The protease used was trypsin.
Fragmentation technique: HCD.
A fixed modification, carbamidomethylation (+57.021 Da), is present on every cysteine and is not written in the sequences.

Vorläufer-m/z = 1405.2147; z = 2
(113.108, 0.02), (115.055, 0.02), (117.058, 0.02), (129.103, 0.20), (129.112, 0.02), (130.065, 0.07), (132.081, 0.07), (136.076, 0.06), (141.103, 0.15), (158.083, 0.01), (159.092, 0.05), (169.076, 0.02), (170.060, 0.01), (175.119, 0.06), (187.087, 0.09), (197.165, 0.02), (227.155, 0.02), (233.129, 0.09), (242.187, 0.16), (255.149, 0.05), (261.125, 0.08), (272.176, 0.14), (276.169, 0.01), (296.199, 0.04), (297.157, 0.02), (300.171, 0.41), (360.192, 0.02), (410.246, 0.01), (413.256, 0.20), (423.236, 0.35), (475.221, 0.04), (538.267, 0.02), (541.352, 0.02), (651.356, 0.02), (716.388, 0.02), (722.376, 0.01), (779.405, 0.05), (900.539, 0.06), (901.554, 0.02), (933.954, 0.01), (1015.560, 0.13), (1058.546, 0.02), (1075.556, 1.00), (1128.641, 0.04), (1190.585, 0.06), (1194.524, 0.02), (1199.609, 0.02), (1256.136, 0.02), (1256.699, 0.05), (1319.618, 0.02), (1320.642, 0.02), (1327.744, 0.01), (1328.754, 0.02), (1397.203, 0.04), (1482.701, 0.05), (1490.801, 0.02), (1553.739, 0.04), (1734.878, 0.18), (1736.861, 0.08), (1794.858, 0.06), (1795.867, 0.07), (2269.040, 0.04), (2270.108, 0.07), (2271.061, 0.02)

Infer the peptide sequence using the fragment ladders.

Precursor (2+) at m/z 1405.2147: neutral mass 2808.415 Da.

y series from the C-terminal end, starting value H2O + H+ (19.018):
y1 175.119: +156.101 = R
y2 276.169: +101.050 = T
y3 423.236: +147.067 = F
y4 538.267: +115.031 = D
y5 651.356: +113.089 = L/I
y6 722.376: +71.020 = A
y7 779.405: +57.029 = G
y ion 1075.556: +296.151 = unidentified residues
y ion 1190.585: +115.029 = D
y ion 1319.618: +129.033 = E
y ion 1482.701: +163.083 = Y
y ion 1553.739: +71.038 = A
What remains between the final y ion and the whole peptide (MH+)? 1255.68 = unidentified residues

b series from the N-terminal end, starting value H+ (1.007):
b2 300.171: +299.164 = a gap (could be L/I + W, in either order)
b3 413.256: +113.085 = L/I
b4 541.352: +128.096 = K
b ion 900.539: +359.187 = unidentified residues
b ion 1015.560: +115.021 = D
b ion 1128.641: +113.081 = L/I
b ion 1256.699: +128.058 = Q
b ion 1327.744: +71.045 = A
b ion 1490.801: +163.057 = Y
b ion 1734.878: +244.077 = a gap (could be D + E, or M(+15.99) + P, in either order)

So far the sequence reads <gap 299.164>LK<gap 359.187>DLQAYED<gap 296.151>GALDFTR, with masses in place of the unread parts. I and L are not distinguished.

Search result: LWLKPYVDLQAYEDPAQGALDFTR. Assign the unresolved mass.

LW accounts for the 299.164 gap (calc. 299.163).
PYV accounts for the 359.187 gap (calc. 359.185).
PAQ accounts for the 296.151 gap (calc. 296.148).
Its calculated mass is 2808.412 Da, and the precursor gives 2808.415.

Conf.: 0.98
Explained peaks: immonium Y at 136.076, immonium W at 159.092, y1 at 175.119, int. PY-CO at 233.129, int. LK at 242.187, int. PY at 261.125, a2 at 272.176, y2 at 276.169, int. PAQ at 297.157, b2 at 300.171, int. PYV at 360.192, b3 at 413.256, y3 at 423.236, int. PYVD at 475.221, y4 at 538.267, b4 at 541.352, y5 at 651.356, y6 at 722.376, y7 at 779.405, b7 at 900.539, b8 at 1015.560, y10-NH3 at 1058.546, y10 at 1075.556, b9 at 1128.641, y11 at 1190.585, b10 at 1256.699, y12 at 1319.618, b11 at 1327.744, b11 13C at 1328.754, y13 at 1482.701, b12 at 1490.801, y14 at 1553.739, b14 at 1734.878, y16 at 1794.858, y16 13C at 1795.867, y20 at 2269.040